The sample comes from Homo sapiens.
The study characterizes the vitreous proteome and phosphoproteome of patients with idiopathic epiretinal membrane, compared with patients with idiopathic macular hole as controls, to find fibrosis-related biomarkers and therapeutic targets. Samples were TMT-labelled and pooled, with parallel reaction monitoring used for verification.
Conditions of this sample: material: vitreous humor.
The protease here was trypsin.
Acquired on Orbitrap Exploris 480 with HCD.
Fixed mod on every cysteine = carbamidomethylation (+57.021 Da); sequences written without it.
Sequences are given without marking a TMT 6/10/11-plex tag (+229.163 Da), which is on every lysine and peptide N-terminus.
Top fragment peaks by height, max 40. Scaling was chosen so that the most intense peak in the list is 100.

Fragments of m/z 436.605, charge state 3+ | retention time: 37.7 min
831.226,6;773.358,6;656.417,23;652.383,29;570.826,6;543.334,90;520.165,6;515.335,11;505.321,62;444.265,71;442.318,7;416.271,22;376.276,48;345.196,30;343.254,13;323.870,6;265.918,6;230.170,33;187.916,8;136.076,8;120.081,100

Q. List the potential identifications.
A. DVVLFEK
P(correct): 0.99
Next best: none found

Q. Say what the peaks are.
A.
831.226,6 unknown;773.358,6 unknown;656.417,23 b4;652.383,29 y3;570.826,6 unknown;543.334,90 b3;520.165,6 unknown;515.335,11 a3;505.321,62 y2;444.265,71 b2;442.318,7 unknown;416.271,22 a2;376.276,48 y1;345.196,30 b1;343.254,13 unknown;323.870,6 unknown;265.918,6 unknown;230.170,33 intact tag;187.916,8 unknown;136.076,8 unknown;120.081,100 immonium F

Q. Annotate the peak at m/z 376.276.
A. The signal at m/z 376.276 is annotated y1: the last residue (K), charge 1+.

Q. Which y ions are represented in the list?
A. y1, y2 and y3.

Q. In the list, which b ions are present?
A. b1, b2, b3 and b4.